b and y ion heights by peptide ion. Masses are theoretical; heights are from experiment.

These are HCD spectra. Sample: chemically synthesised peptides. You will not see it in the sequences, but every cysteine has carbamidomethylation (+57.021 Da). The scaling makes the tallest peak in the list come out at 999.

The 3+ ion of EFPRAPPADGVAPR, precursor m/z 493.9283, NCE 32
175.12	110	y(1)
272.17	130	y(2)
277.12	40	b(2)
301.16	10	b(5) 2+
343.21	390	y(3)
349.68	60	b(6) 2+
391.71	20	y(8) 2+
398.21	10	b(7) 2+
440.24	70	y(9) 2+
442.28	110	y(4)
499.30	529	y(5)
530.27	30	b(4)
553.81	30	y(11) 2+
601.31	110	b(5)
602.33	999	y(12) 2+
614.33	440	y(6)
675.87	20	y(13) 2+
685.36	180	y(7)
698.36	10	b(6)
782.42	160	y(8)
866.45	30	b(8)
879.47	40	y(9)
950.51	30	y(10)
981.48	20	b(9)
1038.50	50	b(10)

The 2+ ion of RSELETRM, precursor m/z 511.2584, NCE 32
150.06	140	y(1)
244.14	30	b(2)
306.16	20	y(2)
373.18	210	b(3)
407.21	779	y(3)
436.73	350	b(7) 2+
486.27	200	b(4)
536.25	60	y(4)
615.31	999	b(5)
649.33	160	y(5)
716.36	200	b(6)
778.38	80	y(6)
865.41	330	y(7)

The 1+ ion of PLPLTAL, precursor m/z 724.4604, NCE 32
132.10	20	y(1)
203.14	30	y(2)
211.14	599	b(2)
304.19	180	y(3)
308.20	210	b(3)
417.27	40	y(4)
421.28	140	b(4)
514.32	999	y(5)
522.33	100	b(5)
593.37	80	b(6)
627.41	70	y(6)